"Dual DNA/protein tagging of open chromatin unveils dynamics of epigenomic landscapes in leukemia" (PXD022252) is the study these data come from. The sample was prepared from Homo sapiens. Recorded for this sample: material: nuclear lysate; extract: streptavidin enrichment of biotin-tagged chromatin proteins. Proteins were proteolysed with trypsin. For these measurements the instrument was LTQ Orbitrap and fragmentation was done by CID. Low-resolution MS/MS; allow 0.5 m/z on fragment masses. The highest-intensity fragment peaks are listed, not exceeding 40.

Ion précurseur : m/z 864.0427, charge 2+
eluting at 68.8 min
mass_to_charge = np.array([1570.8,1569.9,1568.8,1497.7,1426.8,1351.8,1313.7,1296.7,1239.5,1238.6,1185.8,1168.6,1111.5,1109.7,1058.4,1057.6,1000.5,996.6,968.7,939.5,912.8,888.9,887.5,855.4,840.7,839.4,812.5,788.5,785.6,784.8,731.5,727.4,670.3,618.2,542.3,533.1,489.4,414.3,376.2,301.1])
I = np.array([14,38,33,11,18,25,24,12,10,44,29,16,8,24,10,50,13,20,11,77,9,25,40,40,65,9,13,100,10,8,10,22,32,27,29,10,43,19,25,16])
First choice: [+229.1629]-ALQQGLVGLELK[+229.1629]
How sure: near certain, 99%
Could also be: none found
PTMs: a TMT 6/10/11-plex tag on the N-terminus and a TMT 6/10/11-plex tag on K12 | Chemical formula: C73[13C]8H141N17[15N]2O21 | Explained intensity: 76% | From protein: Epiplakin (EPPK1, P58107) | Location: 98-109 | Neutral mass: 1726.071 Da | Residues the ladder does not order: none
Labelled peaks: 301.1 -> b1, 376.2 -> y1, 414.3 -> b2, 489.4 -> y2, 542.3 -> b3, 618.2 -> y3, 670.3 -> b4, 727.4 -> b5, 731.5 -> y4, 788.5 -> y5, 812.5 -> a6, 855.4 -> p-H2O^2+, 887.5 -> y6, 939.5 -> b7, 996.6 -> b8, 1000.5 -> y7, 1057.6 -> y8, 1058.4 -> y8 iso1, 1109.7 -> b9, 1168.6 -> y9-NH3, 1185.8 -> y9, 1238.6 -> b10, 1239.5 -> b10 iso1, 1296.7 -> y10-NH3, 1313.7 -> y10, 1351.8 -> b11, 1426.8 -> y11